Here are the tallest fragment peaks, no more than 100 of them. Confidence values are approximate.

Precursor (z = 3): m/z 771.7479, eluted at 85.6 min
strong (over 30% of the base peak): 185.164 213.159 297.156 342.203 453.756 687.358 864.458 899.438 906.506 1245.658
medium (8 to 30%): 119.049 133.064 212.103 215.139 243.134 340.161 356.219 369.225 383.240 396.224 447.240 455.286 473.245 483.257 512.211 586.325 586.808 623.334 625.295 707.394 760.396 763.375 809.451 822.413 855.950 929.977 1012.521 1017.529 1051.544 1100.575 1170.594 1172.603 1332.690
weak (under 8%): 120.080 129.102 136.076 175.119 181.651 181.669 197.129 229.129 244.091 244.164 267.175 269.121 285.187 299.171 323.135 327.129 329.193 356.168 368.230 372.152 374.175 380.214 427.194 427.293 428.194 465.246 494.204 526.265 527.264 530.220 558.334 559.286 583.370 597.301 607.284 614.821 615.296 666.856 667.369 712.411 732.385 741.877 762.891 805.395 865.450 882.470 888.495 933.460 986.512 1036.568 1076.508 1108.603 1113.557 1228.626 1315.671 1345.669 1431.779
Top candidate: VLELMPAQVSPNQPPETVHVK - near certain
Modified residues: none | Molecular formula: C103H169N27O31S | Precursor mass error: +0.9 ppm | Matched intensity: 57% | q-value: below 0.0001 | Protein: Uncharacterized ABC transporter ATP-binding protein Rv2564 (Rv2564, P9WQI5) | Protein's organism: Mycobacterium tuberculosis | Precursor neutral mass: 2312.222 Da
Peak labels: y3 (383.24) | y7 (809.45) | y8 (906.51) | y8 2+ (453.76) | y11 (1245.66) | y11 2+ (623.33) | y12 (1332.69) | y16 2+ (864.46) | y17 2+ (929.98) | y18 2+ (986.51) | b2 (213.16) | b3 (342.20) | b4 (455.29) | b5 (586.33) | b8 (882.47) | y1-H2O (129.10) | y7-H2O 2+ (396.22) | y8-H2O (888.50) | y9-NH3 (1017.53) | y11-NH3 (1228.63) | y11-NH3 2+ (614.82) | y12-NH3 (1315.67) | y16-NH3 2+ (855.95) | b8-NH3 (865.45) | b10-NH3 (1051.54) | a2 (185.16) | a4 (427.29) | a5 (558.33) | internal PN (212.10) | internal LE-CO (215.14) | internal LE (243.13) | internal PAQ (297.16) | internal AQV (299.17) | internal PNQ (340.16) | internal LEL (356.22) | internal ELM (374.18) | internal SPNQ (427.19) | internal MPAQ (428.19) | internal PAQVS (483.26)
Likely co-fragmented peptide: DGAGAGTIPDPFGGPGR [z=2] - y1 (175.12) | b3 (244.09) | y3 (329.19) | b5 (372.15) | b7 (530.22) | y7 (687.36) | y9 (899.44) | y10 (1012.52) | y12 (1170.59)

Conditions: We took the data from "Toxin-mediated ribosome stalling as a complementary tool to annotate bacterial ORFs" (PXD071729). The analysed material came from Mycobacterium tuberculosis H37Rv. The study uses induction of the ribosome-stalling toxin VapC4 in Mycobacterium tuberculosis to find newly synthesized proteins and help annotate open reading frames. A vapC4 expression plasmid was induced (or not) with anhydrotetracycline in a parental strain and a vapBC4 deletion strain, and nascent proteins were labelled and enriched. For digestion, trypsin was used. MS instrument: Orbitrap Eclipse.